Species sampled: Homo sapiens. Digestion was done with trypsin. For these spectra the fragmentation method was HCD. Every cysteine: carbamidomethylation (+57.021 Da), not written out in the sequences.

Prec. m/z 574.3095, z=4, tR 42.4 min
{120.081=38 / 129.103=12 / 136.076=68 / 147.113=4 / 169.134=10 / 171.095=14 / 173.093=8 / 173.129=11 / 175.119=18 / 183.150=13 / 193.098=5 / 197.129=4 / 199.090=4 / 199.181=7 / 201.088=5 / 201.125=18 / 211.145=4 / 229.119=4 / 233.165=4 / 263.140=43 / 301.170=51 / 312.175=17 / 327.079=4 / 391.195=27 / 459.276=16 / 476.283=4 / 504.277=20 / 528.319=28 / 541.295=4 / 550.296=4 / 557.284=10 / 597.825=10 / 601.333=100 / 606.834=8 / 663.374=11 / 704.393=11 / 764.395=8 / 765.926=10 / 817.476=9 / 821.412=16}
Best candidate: EAGNKKSTPVSILFGYPLSER picked at isotope +1
Certainty: highly likely
Modified residues: none
Molecular formula: C103H165N27O32
Explained intensity: 69%
Bond coverage: 10 of 20
Order not shown by the fragments: E1-A2, G3-S11, S19-E20
Peak labels: y1 at 175.119, y3 at 391.195, y4 at 504.277, y5 at 601.333, y5 2+ at 301.170, y6 at 764.395, y7 at 821.412, y9 2+ at 541.295, y10 2+ at 597.825, b2 at 201.088, b11 2+ at 550.296, b12 2+ at 606.834, b13 2+ at 663.374, a2 at 173.093, int. PV-CO at 169.134, int. SI-CO at 173.129, int. PL-CO at 183.150, int. PV at 197.129, int. SI at 201.125, int. PL at 211.145, imm(F) at 120.081, imm(Y) at 136.076